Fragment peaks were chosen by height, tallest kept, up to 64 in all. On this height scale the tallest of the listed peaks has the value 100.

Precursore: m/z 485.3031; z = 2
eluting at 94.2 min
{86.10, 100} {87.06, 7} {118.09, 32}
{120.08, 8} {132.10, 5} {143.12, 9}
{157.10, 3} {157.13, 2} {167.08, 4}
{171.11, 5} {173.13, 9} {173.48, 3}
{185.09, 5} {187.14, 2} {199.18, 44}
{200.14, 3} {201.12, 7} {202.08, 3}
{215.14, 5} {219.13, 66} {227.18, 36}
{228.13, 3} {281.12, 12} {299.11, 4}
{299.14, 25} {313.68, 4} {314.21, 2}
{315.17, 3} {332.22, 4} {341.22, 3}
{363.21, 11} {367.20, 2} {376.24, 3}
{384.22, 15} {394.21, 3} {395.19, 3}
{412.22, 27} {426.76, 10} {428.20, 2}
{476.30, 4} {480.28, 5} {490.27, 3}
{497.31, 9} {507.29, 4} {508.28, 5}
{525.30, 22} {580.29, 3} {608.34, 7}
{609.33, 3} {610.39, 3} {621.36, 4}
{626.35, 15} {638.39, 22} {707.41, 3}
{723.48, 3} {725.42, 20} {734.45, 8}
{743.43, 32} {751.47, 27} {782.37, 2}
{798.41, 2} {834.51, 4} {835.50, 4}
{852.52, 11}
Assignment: ILPSNLLTV, 99%
Modifications: none
Molecular formula: C45H80N10O13
Explained intensity: 82%
Stretches of unproven order: P3-N5
Assigned peaks: 86.10 imm L/I, 219.13 y2, 199.18 a2, 227.18 b2, 743.43 y7, 118.09 y1, 751.47 b7, 412.22 int(LPSN), 299.14 int(PSN), 525.30 b5, 638.39 b6, 725.42 y7-H2O, 626.35 int(PSNLLT), 281.12 int(PSN-H2O), 852.52 b8, 497.31 a5, 734.45 b7-NH3, 87.06 imm N, 201.12 y2-H2O, 508.28 b5-NH3, 185.09 int(PS), 215.14 int(LT), 621.36 b6-NH3, 476.30 parent-H2O^2, 834.51 b8-H2O, 167.08 int(PS-H2O), 507.29 b5-H2O, 332.22 y3, 202.08 int(SN), 723.48 a7, 610.39 a6, 228.13 int(NL), 341.22 int(NLL), 157.10 int(PS-CO), 315.17 int(SNL), 200.14 int(NL-CO), 314.21 y3-H2O, 187.14 int(LT-CO)

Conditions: Source organism: Homo sapiens. Recorded for this sample: run type: fraction series; strain: SK-N-MC expressing HLA-A*02:01; material: cells; health: Ewing sarcoma; treatment: interferon gamma; dose: 100 IU/mL; time: 24 h; extract: HLA class I peptides (bb7.2 immunoprecipitation); fraction: 9. Measurement was carried out with no protease digestion. Peptides were fragmented with HCD and the spectra were recorded on Orbitrap Fusion.